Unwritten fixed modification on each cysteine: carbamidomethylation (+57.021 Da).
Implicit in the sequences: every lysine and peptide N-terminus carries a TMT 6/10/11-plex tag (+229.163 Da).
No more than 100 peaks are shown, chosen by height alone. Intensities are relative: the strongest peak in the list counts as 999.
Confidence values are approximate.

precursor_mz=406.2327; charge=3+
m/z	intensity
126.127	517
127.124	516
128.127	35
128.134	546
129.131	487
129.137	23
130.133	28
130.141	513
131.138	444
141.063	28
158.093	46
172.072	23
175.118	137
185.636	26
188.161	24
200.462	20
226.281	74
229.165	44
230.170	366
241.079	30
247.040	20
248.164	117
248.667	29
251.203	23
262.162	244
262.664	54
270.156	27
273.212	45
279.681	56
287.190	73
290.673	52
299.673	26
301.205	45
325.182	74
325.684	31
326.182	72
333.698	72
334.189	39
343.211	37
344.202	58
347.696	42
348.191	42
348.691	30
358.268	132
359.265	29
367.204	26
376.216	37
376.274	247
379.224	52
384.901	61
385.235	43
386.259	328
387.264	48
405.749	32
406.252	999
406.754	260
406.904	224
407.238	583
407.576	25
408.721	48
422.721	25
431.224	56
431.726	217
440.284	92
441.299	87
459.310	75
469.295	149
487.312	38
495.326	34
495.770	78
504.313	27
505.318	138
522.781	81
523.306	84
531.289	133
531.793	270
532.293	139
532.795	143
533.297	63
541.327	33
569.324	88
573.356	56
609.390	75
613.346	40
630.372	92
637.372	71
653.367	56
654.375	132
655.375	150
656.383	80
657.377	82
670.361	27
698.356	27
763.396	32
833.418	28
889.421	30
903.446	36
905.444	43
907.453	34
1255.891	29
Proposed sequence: GVHGNM[Oxidation]K (confidence 0.99)
Modified residues: oxidation on M6 | Molecular formula: C46[13C]8H91N13[15N]2O14S | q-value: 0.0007 | Protein: RNA-binding protein 28 (RBM28, Q9NW13) | Position in protein: 530-536 | Species: Homo sapiens
Peak labels: 126.127 [tag reporter] | 127.124 [tag reporter] | 128.127 [tag reporter] | 128.134 [tag reporter] | 129.131 [tag reporter] | 129.137 [tag reporter] | 130.133 [tag reporter] | 130.141 [tag reporter] | 131.138 [tag reporter] | 230.170 [whole tag] | 262.162 [b3++] | 262.664 [b3++ isotope] | 287.190 [b1] | 290.673 [b4++] | 347.696 [b5++] | 358.268 [a2] | 376.274 [y1] | 384.901 [parent-CH4SO+++] | 385.235 [parent-CH4SO+++ isotope] | 386.259 [b2] | 387.264 [b2 isotope] | 459.310 [y2-CH4SO] | 495.326 [a3] | 523.306 [y2] | 573.356 [y3-CH4SO] | 630.372 [y4-CH4SO]

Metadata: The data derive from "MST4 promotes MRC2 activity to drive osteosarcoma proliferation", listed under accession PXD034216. Species of origin: Homo sapiens. Digestion was done with trypsin. Which instrument and fragmentation? Orbitrap Fusion and HCD.